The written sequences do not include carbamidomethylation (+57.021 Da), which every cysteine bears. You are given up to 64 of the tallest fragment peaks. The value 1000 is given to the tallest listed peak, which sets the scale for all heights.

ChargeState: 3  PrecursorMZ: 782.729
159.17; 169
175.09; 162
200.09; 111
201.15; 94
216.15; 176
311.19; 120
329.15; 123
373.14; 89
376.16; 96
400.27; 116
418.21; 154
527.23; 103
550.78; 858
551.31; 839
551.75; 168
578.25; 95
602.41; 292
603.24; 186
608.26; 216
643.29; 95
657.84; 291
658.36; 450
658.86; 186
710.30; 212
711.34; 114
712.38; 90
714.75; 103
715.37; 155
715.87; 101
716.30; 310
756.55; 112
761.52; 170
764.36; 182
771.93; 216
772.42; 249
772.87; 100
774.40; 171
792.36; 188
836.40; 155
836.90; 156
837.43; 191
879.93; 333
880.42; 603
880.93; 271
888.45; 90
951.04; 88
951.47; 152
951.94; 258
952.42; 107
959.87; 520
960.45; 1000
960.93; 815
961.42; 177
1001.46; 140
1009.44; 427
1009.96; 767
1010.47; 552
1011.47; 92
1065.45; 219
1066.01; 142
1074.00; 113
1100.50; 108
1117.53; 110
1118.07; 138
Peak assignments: 175.09 -> y1 +R, 602.41 -> y5, 774.40 -> y7 +GD, 1100.50 -> y10 +GLR, 550.78 -> y10²⁺, 608.26 -> y11²⁺ +D, 657.84 -> y12²⁺ +V, 715.37 -> y13²⁺ +D, 771.93 -> y14²⁺ +L, 836.90 -> y15²⁺ +E, 880.42 -> y16²⁺ +S, 960.45 -> y17²⁺ +C, 1009.96 -> y18²⁺ +V, 1074.00 -> y19²⁺ +Q, 716.30 -> y19³⁺, 1117.53 -> y20²⁺ +S, 329.15 -> b3 +ISQ, 373.14 -> y3-NH3, 311.19 -> b3-H2O
Peptide call: ISQVCSELDVDGLRGDIVTNR (99%)
Modified residues: only the fixed ones; Elemental formula: C96H164N30O36S; Share of listed intensity explained: 38%; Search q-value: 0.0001; From protein: Mg-protoporphyrin IX chelatase (Tery_3622, Q10YI2); Location: 325-345; Protein's organism: Trichodesmium erythraeum; Neutral mass: 2345.165 Da

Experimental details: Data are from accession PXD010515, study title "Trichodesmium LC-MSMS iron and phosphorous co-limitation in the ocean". Organism: Trichodesmium erythraeum IMS101. Trichodesmium erythraeum IMS101 was grown under replete, iron-limited, phosphorus-limited and Fe/P co-limited conditions. Cell lines had been selected under 380 or 750 ppm CO2 for about 7 years. The study compares label-free proteomes across nutrient and CO2 treatments with three biological replicates each. Digestion was done with trypsin. Source instrument: Orbitrap Fusion. Fragment tolerance: 0.5 m/z.